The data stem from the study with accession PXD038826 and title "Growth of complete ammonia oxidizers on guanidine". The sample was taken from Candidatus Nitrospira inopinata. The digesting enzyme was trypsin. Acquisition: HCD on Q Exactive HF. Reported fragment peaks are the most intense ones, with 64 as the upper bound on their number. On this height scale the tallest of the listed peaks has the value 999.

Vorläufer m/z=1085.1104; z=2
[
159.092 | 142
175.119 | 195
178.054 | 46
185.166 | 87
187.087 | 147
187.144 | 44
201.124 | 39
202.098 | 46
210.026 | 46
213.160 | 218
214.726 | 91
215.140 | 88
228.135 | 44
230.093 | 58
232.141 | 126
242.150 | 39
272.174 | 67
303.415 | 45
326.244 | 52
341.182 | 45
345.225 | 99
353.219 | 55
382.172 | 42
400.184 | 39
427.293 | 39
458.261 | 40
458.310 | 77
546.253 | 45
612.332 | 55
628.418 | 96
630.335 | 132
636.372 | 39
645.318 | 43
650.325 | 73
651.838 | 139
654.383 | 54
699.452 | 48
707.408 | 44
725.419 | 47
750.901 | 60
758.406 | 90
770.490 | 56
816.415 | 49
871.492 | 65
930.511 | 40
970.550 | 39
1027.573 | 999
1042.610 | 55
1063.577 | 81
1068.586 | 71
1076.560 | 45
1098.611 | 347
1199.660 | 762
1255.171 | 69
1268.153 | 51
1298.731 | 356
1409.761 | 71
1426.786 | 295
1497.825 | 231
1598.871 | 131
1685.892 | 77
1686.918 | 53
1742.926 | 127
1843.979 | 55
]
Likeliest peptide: LVITGSTAQVTAPC(cam)AAGLIIGR
Confidence: confident, 99%
Mods: carbamidomethylation on C14 | Precursor mass error: +3.5 ppm | Matched intensity: 69% | Bond coverage: 18 of 21 | Protein: Putative TonB-dependent receptor plug (NITINOP_1868, A0A0S4KUI0)
Matched peaks:
1027.573: y10
1199.660: y12
1298.731: y13
1098.611: y11
1426.786: y14
1497.825: y15
213.160: b2
175.119: y1
1598.871: y16
1742.926: y18
232.141: y2
345.225: y3
628.418: y6
215.140: IT internal
185.166: a2
458.310: y4
1685.892: y17
1409.761: y14-17
871.492: b9
770.490: y8
1843.979: y19
654.383: b7-18
326.244: b3
699.452: y7
725.419: b8-18
187.144: IT-28 internal
228.135: QV internal
427.293: b4
242.150: AGL internal
201.124: VT internal